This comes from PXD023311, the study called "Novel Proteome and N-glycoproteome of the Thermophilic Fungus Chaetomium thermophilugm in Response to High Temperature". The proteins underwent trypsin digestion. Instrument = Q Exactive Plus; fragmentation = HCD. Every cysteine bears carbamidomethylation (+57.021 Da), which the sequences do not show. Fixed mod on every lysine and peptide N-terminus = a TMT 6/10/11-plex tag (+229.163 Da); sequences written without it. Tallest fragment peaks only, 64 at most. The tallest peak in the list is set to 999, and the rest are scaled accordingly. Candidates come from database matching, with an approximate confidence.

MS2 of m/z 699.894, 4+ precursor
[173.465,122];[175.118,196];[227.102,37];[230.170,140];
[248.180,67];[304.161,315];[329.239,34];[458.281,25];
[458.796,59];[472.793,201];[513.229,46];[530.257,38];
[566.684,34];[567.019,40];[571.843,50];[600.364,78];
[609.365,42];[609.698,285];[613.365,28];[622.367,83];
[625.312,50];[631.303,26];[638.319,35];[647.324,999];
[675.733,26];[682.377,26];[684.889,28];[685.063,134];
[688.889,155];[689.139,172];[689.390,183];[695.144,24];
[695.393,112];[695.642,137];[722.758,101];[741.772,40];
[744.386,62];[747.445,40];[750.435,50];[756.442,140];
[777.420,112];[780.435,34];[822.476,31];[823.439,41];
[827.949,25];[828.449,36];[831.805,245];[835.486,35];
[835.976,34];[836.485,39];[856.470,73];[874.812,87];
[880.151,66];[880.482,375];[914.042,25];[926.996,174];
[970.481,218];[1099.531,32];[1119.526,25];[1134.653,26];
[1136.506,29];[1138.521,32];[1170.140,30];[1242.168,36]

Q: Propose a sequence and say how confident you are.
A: VEKEPTTPKEPELTPEER (prob. 0.99)

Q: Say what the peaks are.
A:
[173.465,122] ?;[175.118,196] y1;[227.102,37] internal EP;[230.170,140] whole tag;
[248.180,67] ?;[304.161,315] y2;[329.239,34] b1;[458.281,25] b2;
[458.796,59] ?;[472.793,201] b4++;[513.229,46] y4-NH3;[530.257,38] y4;
[566.684,34] b9+++;[567.019,40] b9+++ isotope;[571.843,50] b6++;[600.364,78] ?;
[609.365,42] ?;[609.698,285] b10+++;[613.365,28] b7-H2O++;[622.367,83] b7++;
[625.312,50] ?;[631.303,26] y5;[638.319,35] ?;[647.324,999] ?;
[675.733,26] ?;[682.377,26] ?;[684.889,28] ?;[685.063,134] b12+++;
[688.889,155] ?;[689.139,172] ?;[689.390,183] ?;[695.144,24] ?;
[695.393,112] prec-H2O++++;[695.642,137] prec-NH3++++;[722.758,101] b13+++;[741.772,40] ?;
[744.386,62] y6;[747.445,40] ?;[750.435,50] ?;[756.442,140] b14+++;
[777.420,112] y11++;[780.435,34] y16+++;[822.476,31] ?;[823.439,41] y17+++;
[827.949,25] y12++;[828.449,36] y12++ isotope;[831.805,245] b16+++;[835.486,35] ?;
[835.976,34] ?;[836.485,39] ?;[856.470,73] ?;[874.812,87] b17+++;
[880.151,66] ?;[880.482,375] ?;[914.042,25] b10++;[926.996,174] y14++;
[970.481,218] y8;[1099.531,32] y9;[1119.526,25] ?;[1134.653,26] ?;
[1136.506,29] ?;[1138.521,32] ?;[1170.140,30] y16++;[1242.168,36] ?